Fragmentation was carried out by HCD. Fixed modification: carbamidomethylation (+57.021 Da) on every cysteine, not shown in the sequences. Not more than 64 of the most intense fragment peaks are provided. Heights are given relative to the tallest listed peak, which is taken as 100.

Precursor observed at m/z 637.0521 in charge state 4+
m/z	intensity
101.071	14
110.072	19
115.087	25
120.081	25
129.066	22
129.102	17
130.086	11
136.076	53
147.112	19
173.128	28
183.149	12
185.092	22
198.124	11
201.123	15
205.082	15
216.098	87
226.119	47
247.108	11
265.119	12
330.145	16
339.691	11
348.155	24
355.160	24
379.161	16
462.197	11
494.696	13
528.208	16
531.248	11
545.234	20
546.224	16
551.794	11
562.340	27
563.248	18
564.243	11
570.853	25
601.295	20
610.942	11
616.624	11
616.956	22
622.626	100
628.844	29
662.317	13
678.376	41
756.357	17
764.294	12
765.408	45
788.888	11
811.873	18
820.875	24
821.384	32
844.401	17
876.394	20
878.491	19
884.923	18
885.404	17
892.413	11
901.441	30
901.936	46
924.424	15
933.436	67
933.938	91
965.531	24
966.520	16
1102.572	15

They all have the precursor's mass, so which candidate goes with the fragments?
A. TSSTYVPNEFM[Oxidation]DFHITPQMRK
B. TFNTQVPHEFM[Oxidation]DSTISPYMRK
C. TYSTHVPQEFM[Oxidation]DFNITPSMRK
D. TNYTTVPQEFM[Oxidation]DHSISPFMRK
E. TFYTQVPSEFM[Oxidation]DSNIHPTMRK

TNYTTVPQEFM[Oxidation]DHSISPFMRK (D). Number of matched b and y ions: 1 for A, 2 for B, 2 for C, 14 for D and 1 for E.

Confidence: 0.99
Fragment annotation: 101.071 is immonium Q, 110.072 is immonium H, 120.081 is immonium F, 129.102 is y1-H2O, 130.086 is y1-NH3, 136.076 is immonium Y, 147.112 is y1, 173.128 is int(TV-CO), 185.092 is int(SP), 198.124 is int(PQ-CO), 201.123 is int(TV), 216.098 is b2, 226.119 is int(PQ), 247.108 is int(YT-H2O), 265.119 is int(YT), 339.691 is y5^2+, 355.160 is int(PQE), 379.161 is b3, 462.197 is b4-H2O, 551.794 is y9^2+, 563.248 is b5-H2O, 622.626 is y15^3+, 662.317 is b6-H2O, 678.376 is y5, 756.357 is y12^2+, 764.294 is int(PQEFM[Oxidation]D), 765.408 is y6, 811.873 is y13-H2O^2+, 820.875 is y13^2+, 876.394 is y14-NH3^2+, 878.491 is y7, 901.441 is y15-CH4SO^2+, 901.936 is y15-CH4SO^2+ iso1, 924.424 is y15-H2O^2+, 933.436 is y15^2+, 933.938 is y15^2+ iso1, 965.531 is y8, 1102.572 is y9